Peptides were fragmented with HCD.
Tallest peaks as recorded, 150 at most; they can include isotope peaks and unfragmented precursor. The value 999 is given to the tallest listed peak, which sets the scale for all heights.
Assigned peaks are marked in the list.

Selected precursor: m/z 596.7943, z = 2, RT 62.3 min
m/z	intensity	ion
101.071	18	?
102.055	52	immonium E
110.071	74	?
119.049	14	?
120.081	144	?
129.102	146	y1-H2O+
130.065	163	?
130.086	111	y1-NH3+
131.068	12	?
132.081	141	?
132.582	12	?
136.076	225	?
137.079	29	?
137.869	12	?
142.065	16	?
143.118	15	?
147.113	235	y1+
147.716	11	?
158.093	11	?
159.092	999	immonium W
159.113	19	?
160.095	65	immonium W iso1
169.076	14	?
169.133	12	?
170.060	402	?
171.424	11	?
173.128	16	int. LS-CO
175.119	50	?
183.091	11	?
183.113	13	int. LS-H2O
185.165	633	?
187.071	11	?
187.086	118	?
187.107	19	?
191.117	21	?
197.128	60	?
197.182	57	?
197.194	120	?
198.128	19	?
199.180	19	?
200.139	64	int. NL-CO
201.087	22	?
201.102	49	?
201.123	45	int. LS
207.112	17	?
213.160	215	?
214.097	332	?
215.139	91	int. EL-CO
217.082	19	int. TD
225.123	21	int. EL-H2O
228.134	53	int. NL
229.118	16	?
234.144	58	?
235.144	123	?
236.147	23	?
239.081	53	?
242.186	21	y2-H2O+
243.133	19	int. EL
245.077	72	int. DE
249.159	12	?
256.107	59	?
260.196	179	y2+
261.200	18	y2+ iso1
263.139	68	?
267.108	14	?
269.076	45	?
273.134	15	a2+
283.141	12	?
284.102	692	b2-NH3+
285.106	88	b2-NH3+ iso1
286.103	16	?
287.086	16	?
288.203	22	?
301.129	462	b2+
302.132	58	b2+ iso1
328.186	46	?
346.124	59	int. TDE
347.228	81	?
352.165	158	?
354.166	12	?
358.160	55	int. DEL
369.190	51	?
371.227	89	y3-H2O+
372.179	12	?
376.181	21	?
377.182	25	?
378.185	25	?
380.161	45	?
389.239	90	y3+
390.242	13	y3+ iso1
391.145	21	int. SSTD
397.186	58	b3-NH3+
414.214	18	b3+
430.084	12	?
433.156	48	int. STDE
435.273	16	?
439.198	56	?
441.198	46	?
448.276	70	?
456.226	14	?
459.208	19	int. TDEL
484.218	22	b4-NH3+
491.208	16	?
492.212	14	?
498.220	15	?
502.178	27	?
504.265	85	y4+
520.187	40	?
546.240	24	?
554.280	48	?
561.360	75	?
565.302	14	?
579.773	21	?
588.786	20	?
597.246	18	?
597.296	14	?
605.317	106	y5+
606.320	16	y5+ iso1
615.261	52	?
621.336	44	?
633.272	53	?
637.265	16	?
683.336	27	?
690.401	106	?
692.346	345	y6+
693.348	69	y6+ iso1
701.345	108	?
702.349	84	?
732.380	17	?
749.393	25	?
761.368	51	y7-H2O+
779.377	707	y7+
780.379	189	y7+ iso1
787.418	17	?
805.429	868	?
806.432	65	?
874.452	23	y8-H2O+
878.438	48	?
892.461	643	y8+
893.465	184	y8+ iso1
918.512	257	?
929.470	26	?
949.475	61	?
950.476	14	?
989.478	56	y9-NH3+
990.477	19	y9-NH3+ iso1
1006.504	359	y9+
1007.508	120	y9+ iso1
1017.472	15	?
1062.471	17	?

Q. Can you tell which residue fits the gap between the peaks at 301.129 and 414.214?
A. The spacing of 113.085 matches leucine or isoleucine (L/I), whose residue mass is 113.084.

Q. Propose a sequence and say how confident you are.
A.
* WNLSSTDELK (0.99)

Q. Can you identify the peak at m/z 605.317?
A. The ion y5+ accounts for m/z 605.317: the last 5 residues (TDELK), charge 1+.

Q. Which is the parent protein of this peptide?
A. Plakophilin-1 (PKP1, Q13835), residues 355 to 364.